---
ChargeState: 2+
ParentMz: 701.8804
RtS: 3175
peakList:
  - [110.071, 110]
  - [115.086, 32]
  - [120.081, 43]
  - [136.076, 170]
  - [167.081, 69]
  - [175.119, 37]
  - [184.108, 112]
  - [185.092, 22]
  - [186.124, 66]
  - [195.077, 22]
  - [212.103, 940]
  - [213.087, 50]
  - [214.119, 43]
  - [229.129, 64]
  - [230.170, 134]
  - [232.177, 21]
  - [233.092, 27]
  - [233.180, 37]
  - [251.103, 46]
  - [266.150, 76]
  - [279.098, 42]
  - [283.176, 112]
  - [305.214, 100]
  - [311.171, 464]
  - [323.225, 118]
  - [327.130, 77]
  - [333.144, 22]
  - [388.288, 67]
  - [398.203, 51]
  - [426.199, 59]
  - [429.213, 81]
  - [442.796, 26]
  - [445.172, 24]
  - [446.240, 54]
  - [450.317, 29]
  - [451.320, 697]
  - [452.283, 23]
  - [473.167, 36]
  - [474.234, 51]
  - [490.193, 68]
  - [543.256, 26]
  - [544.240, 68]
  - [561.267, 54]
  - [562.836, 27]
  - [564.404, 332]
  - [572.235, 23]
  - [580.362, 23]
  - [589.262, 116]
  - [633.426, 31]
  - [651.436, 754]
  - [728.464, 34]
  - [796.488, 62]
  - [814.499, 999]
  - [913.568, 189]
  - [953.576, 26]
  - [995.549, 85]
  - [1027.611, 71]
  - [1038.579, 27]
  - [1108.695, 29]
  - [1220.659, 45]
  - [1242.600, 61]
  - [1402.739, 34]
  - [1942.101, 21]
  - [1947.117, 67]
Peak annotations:
- 451.320: y1
- 564.404: y2
- 651.436: y3
- 814.499: y4
- 913.568: y5
- 1027.611: y6
- 562.836: y7^2
- 279.098: b2
- 490.193: b4
- 589.262: b5
- 633.426: y3-H2O
- 796.488: y4-H2O
- 473.167: b4-NH3
- 572.235: b5-NH3
- 251.103: a2
- 561.267: a5
- 184.108: PN-CO internal
- 185.092: DP-CO internal
- 186.124: NV-CO internal
- 212.103: PN internal
- 213.087: DP internal
- 214.119: NV internal
- 311.171: PNV internal
- 327.130: DPN internal
- 426.199: DPNV internal
- 474.234: PNVY internal
- 136.076: imm Y
- 305.214: intact tag
Sequence: YDPNVYSIK(+304.21), 0.99
Modified residues: a TMTpro tag on K9
Formula: C59[13C]7H100N12[15N]2O19
Calculated monoisotopic mass: 1401.7465 Da
Precursor error: -0.2 ppm
Backbone bonds with an ion: 7 of 8
Precursor neutral mass: 1401.746 Da
Residues whose order the peaks leave open: Y1-D2

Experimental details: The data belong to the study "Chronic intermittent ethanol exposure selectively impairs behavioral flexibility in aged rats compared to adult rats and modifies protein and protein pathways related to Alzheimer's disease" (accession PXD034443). The biological material was derived from Rattus norvegicus. Enzyme: trypsin. Data were collected on Q Exactive HF.